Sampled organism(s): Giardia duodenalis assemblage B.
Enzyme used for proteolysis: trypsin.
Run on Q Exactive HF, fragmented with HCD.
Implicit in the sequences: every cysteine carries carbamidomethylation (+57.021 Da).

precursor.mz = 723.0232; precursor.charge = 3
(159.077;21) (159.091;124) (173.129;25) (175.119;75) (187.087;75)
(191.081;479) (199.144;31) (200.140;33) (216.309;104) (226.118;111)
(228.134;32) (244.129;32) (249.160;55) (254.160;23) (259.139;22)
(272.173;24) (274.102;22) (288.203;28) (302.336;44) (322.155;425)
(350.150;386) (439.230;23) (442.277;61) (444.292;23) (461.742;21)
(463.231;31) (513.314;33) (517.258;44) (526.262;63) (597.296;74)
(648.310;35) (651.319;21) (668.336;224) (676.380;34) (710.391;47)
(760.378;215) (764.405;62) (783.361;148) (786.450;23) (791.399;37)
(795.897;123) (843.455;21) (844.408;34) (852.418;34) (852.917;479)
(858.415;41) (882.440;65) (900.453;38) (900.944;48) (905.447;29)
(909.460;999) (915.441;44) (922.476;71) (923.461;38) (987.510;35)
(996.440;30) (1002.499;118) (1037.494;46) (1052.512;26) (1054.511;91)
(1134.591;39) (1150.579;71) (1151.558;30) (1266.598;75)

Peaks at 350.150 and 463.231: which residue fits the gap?
The observed gap, 113.081, agrees with the residue mass of leucine or isoleucine (L/I), 113.084.

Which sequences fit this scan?
YWLNAPRPDATVDAASYTR
How sure: near certain, 99%
Other contenders: none

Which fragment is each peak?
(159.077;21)[int(AS)] (159.091;124)[imm. W] (173.129;25)[unknown] (175.119;75)[y1] (187.087;75)[unknown]
(191.081;479)[unknown] (199.144;31)[unknown] (200.140;33)[int(LN-CO)] (216.309;104)[unknown] (226.118;111)[unknown]
(228.134;32)[int(LN)] (244.129;32)[unknown] (249.160;55)[unknown] (254.160;23)[int(PR)] (259.139;22)[y2-NH3]
(272.173;24)[unknown] (274.102;22)[unknown] (288.203;28)[unknown] (302.336;44)[unknown] (322.155;425)[a2]
(350.150;386)[b2] (439.230;23)[y3] (442.277;61)[unknown] (444.292;23)[unknown] (461.742;21)[unknown]
(463.231;31)[b3] (513.314;33)[unknown] (517.258;44)[unknown] (526.262;63)[y4] (597.296;74)[y5]
(648.310;35)[b5] (651.319;21)[unknown] (668.336;224)[y6] (676.380;34)[unknown] (710.391;47)[unknown]
(760.378;215)[y14 2+] (764.405;62)[unknown] (783.361;148)[y7] (786.450;23)[unknown] (791.399;37)[unknown]
(795.897;123)[y15 2+] (843.455;21)[unknown] (844.408;34)[y16-NH3 2+] (852.418;34)[unknown] (852.917;479)[y16 2+]
(858.415;41)[unknown] (882.440;65)[y8] (900.453;38)[y17-H2O 2+] (900.944;48)[y17-NH3 2+] (905.447;29)[unknown]
(909.460;999)[y17 2+] (915.441;44)[unknown] (922.476;71)[unknown] (923.461;38)[unknown] (987.510;35)[unknown]
(996.440;30)[unknown] (1002.499;118)[y18 2+] (1037.494;46)[y10-NH3] (1052.512;26)[unknown] (1054.511;91)[y10]
(1134.591;39)[unknown] (1150.579;71)[unknown] (1151.558;30)[unknown] (1266.598;75)[y12]

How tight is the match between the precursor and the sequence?
With a calculated m/z of 723.0237, the error comes to -0.8 ppm.

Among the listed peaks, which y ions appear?
y1, y3, y4, y5, y6, y7, y8, y10, y12, y14, y15, y16, y17 and y18.

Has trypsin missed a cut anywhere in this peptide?
There are none.